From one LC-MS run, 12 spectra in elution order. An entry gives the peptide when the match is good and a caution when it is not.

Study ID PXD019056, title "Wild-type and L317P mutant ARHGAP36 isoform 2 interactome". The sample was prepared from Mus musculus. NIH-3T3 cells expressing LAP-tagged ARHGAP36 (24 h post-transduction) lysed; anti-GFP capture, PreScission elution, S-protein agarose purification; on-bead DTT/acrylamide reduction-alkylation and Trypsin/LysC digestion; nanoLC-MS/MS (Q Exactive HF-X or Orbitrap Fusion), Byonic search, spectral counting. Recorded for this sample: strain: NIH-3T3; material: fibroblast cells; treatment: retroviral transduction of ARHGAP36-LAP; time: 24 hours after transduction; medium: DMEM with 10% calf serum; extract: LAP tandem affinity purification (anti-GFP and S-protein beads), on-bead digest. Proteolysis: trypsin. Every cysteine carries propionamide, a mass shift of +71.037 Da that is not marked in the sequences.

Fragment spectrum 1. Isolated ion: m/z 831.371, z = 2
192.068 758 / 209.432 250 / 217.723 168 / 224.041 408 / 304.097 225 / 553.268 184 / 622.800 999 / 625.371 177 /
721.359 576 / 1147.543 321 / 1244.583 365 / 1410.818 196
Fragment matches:
553.268 y(4)
721.359 y(6) +PA
1147.543 y(10)
1244.583 y(11) +P
622.800 y(11)++
304.097 b(2) +EC
Top candidate: ECNPPNSQPASYQR [fairly high]
Chemical formula: C68H104N22O25S
Intensity explained: 58%
Neutral mass: 1660.727 Da

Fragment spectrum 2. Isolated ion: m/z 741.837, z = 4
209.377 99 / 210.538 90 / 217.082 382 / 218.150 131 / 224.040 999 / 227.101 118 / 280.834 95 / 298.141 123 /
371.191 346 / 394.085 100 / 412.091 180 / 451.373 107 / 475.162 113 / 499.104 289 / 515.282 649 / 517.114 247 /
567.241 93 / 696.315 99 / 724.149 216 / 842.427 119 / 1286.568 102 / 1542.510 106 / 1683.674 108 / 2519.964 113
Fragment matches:
218.150 y(2) +AK
515.282 y(5) +PAE
371.191 y(7)++ +PE
842.427 y(8) +T
1286.568 y(12)
217.082 b(2) +SE
475.162 b(4) +EE
298.141 int(EPA)
Top candidate: SEEEKLSTSQDAACKDAEETPEPAEAK [fairly high]
Chemical formula: C120H194N32O53S
Intensity explained: 39%
Neutral mass: 2963.319 Da

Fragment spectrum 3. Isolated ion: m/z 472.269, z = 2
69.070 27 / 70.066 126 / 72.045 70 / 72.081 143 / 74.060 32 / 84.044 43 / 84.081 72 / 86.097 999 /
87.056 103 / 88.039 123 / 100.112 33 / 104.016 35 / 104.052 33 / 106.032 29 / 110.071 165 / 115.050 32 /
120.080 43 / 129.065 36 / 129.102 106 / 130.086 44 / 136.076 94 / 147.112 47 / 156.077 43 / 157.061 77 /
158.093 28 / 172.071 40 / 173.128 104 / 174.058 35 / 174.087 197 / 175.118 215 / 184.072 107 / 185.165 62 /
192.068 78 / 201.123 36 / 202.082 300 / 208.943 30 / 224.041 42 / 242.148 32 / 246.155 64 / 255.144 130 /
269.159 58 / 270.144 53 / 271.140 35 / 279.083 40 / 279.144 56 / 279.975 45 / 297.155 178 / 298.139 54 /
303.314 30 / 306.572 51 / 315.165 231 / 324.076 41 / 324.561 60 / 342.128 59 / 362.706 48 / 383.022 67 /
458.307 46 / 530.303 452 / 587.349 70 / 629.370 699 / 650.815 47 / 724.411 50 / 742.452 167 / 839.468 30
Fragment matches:
175.118 y(1) +R
246.155 y(2) +A
530.303 y(5) +GNL
629.370 y(6) +V
742.452 y(7) +I
202.082 b(2) +NS
315.165 b(3) +I
158.093 y(1)-NH3
184.072 b(2)-H2O
297.155 b(3)-H2O
298.139 b(3)-NH3
87.056 a(1)
174.087 a(2)
172.071 int(GN)
173.128 int(SI-CO)
201.123 int(SI)
271.140 int(VGN)
72.081 V immonium
86.097 L/I immonium
Top candidate: NSIVGNLAR [high]
Chemical formula: C39H70N14O13
Intensity explained: 62%
Neutral mass: 942.523 Da

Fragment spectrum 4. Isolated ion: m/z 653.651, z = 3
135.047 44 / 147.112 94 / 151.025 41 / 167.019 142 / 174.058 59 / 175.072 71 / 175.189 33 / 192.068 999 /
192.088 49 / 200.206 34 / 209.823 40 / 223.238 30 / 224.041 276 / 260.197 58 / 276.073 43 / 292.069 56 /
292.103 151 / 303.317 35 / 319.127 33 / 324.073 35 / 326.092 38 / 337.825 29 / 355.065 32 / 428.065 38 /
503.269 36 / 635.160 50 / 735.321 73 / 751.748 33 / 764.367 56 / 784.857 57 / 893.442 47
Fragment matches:
147.112 y(1) +K
260.197 y(2) +L
764.367 y(13)++
175.072 b(2) +SS
319.127 b(4) +GS
735.321 b(14)++
784.857 b(15)++ +V
Top candidate: SSGSLGHRPSQEMDVMLK [fairly high]
Chemical formula: C80H135N25O28S2
Intensity explained: 16%
Neutral mass: 1957.931 Da

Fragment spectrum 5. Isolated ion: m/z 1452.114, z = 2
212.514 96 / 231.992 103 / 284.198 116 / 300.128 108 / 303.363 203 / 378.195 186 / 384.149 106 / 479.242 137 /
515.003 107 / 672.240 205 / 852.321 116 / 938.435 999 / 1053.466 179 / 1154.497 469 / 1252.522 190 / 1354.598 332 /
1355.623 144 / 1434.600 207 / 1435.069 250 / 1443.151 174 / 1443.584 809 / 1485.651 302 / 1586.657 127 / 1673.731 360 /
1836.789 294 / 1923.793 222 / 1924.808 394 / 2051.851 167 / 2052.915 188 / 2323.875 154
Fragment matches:
378.195 y(4)
479.242 y(5) +T
938.435 y(8) +CRE
1053.466 y(9) +D
1154.497 y(10) +T
1354.598 y(12) +SI
1485.651 y(13) +M
1673.731 y(15) +ST
1836.789 y(16) +Y
300.128 b(3) +NGQ
852.321 b(7)
384.149 b(4)-NH3
672.240 b(6)-NH3
1443.584 prec-NH3++
Top candidate: NGQTNCYQSYSTMSITDCRETGSSK [fairly high]
Chemical formula: C115H183N35O47S3
Intensity explained: 62%
Neutral mass: 2902.213 Da

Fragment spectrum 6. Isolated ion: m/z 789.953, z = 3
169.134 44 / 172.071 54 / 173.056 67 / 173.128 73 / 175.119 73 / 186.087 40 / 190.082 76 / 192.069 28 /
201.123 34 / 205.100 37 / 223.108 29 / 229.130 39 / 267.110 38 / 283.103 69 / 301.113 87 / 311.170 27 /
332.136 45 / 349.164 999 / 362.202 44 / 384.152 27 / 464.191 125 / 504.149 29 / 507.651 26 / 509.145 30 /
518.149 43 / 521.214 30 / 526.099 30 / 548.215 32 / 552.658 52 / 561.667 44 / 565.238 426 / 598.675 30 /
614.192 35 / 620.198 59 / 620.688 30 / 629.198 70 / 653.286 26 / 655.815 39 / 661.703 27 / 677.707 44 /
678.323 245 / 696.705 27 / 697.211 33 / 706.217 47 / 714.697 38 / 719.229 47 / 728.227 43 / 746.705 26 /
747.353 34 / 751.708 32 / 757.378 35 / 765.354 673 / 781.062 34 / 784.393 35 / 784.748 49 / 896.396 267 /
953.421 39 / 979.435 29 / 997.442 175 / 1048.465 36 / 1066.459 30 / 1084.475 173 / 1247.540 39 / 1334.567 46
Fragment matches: no ion series assigned
Top candidate: no peptide assigned
Neutral mass: 2366.837 Da

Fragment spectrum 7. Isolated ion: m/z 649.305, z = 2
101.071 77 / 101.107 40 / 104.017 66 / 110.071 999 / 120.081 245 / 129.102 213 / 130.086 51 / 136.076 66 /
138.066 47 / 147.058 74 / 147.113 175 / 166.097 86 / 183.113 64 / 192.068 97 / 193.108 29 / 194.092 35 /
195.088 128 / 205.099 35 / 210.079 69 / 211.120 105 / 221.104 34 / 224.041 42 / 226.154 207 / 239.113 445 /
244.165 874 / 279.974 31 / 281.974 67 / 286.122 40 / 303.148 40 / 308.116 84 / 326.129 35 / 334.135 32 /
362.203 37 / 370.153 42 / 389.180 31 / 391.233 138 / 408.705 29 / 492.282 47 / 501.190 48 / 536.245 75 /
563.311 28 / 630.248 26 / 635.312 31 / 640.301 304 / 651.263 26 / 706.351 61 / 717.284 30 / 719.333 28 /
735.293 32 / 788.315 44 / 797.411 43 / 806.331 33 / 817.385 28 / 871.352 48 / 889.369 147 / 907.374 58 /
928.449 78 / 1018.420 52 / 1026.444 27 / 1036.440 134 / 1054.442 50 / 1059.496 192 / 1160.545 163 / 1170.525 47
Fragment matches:
147.113 y(1) +K
244.165 y(2) +P
391.233 y(3) +F
492.282 y(4) +T
563.311 y(5) +A
797.411 y(7) +FS
928.449 y(8) +M
1059.496 y(9) +M
1160.545 y(10) +T
239.113 b(2) +HT
370.153 b(3) +M
501.190 b(4) +M
735.293 b(6) +FS
806.331 b(7) +A
907.374 b(8) +T
1054.442 b(9) +F
129.102 y(1)-H2O
130.086 y(1)-NH3
226.154 y(2)-H2O
221.104 b(2)-H2O
630.248 b(5)-H2O
717.284 b(6)-H2O
788.315 b(7)-H2O
889.369 b(8)-H2O
1036.440 b(9)-H2O
211.120 a(2)
1026.444 a(9)
640.301 prec-H2O++
101.107 K immonium
110.071 H immonium
120.081 F immonium
Top candidate: HTMMFSATFPK [high]
Chemical formula: C59H88N14O15S2
Intensity explained: 74%
Neutral mass: 1296.595 Da

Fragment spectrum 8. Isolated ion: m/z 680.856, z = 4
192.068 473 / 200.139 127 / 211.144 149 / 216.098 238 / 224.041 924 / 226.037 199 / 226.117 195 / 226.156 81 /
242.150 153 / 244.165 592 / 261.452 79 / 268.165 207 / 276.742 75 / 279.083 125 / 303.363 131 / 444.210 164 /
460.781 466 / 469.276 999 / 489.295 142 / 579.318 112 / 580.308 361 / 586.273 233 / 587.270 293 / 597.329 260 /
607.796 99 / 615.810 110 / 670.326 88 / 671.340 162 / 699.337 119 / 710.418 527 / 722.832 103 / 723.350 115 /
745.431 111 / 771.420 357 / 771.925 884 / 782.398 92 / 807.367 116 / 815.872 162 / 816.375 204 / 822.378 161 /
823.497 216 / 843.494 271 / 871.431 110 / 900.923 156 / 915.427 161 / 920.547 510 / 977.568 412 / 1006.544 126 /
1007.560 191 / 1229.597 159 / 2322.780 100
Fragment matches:
244.165 y(2) +PK
469.276 y(4) +PQ
597.329 y(5) +Q
710.418 y(6) +L
823.497 y(7) +L
920.547 y(8) +P
460.781 y(8)++
977.568 y(9) +G
489.295 y(9)++
200.139 b(2) +AK
444.210 b(4) +ED
915.427 b(8)
1229.597 b(11) +SQV
815.872 b(15)++
900.923 b(17)++ +LG
226.156 y(2)-H2O
580.308 y(5)-NH3
782.398 b(7)-H2O
807.367 b(15)-NH3++
211.144 int(PL)
216.098 int(SQ)
226.117 int(QP)
242.150 int(LQ)
268.165 int(LGP)
816.375 b(15)++ isotope
Top candidate: AKEDKDLDSQVSQEGLGPLLQPQPK [high]
Chemical formula: C117H194N32O42
Intensity explained: 54%
Neutral mass: 2719.395 Da

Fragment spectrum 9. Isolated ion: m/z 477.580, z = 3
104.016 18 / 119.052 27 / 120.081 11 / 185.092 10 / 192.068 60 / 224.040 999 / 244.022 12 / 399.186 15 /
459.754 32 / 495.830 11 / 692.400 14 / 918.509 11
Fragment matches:
692.400 y(5)
918.509 y(7) +PE
459.754 y(7)++
120.081 F immonium
Top candidate: GGPSVDPEELFRK [low]
Neutral mass: 1429.718 Da

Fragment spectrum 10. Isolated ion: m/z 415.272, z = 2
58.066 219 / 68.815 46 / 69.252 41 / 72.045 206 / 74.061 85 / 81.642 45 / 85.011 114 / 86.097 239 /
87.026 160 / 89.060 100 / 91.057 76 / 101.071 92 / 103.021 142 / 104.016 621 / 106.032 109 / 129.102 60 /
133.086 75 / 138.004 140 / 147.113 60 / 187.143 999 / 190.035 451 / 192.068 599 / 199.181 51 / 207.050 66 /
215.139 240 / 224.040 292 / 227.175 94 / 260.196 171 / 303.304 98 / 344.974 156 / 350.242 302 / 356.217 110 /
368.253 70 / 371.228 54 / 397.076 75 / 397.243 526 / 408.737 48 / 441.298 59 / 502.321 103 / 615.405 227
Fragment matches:
147.113 y(1) +K
260.196 y(2) +I
502.321 y(4) +IE
227.175 b(2) +IL
129.102 y(1)-H2O
371.228 y(3)-H2O
199.181 a(2)
74.061 T immonium
86.097 L/I immonium
Top candidate: ILTIEIK [very low]; else ITIEILK [very low]; else ITLELLK [very low]
Neutral mass: 828.529 Da

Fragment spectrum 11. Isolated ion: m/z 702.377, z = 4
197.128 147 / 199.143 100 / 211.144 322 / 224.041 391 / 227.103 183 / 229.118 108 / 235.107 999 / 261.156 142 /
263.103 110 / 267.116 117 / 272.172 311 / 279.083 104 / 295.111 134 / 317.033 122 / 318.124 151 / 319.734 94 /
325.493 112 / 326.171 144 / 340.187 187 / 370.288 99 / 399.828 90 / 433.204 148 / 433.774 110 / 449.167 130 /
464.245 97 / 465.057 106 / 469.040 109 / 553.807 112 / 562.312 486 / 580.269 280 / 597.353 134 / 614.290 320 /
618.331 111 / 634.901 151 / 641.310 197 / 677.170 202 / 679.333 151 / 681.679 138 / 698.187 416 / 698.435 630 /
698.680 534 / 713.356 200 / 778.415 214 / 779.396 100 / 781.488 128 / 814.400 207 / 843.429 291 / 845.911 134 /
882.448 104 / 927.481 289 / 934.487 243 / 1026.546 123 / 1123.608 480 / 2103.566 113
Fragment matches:
261.156 y(2) +NK
614.290 y(5) +HSE
713.356 y(6) +V
814.400 y(7) +T
927.481 y(8) +L
464.245 y(8)++
1026.546 y(9) +V
1123.608 y(10) +P
562.312 y(10)++
882.448 y(16)++
263.103 b(2) +DF
235.107 a(2)
326.171 int(PEV)
340.187 int(PLE)
641.310 int(PEVSVE)
Top candidate: DFPLESIKLPEVSVEPVLTVHSENK [fairly high]
Chemical formula: C127H204N30O41
Intensity explained: 36%
Neutral mass: 2805.479 Da

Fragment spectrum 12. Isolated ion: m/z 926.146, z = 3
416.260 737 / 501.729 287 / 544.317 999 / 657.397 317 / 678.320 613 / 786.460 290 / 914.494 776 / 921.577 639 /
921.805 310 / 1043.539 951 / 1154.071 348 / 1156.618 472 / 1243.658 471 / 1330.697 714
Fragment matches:
416.260 y(3) +QIR
544.317 y(4) +Q
657.397 y(5) +L
914.494 y(7) +EQ
1043.539 y(8) +E
1156.618 y(9) +L
678.320 b(5)
Top candidate: YCVQLSQIQSQISALEEQLQQIR [fairly high]
Chemical formula: C119H198N34O40S
Intensity explained: 61%
Neutral mass: 2775.416 Da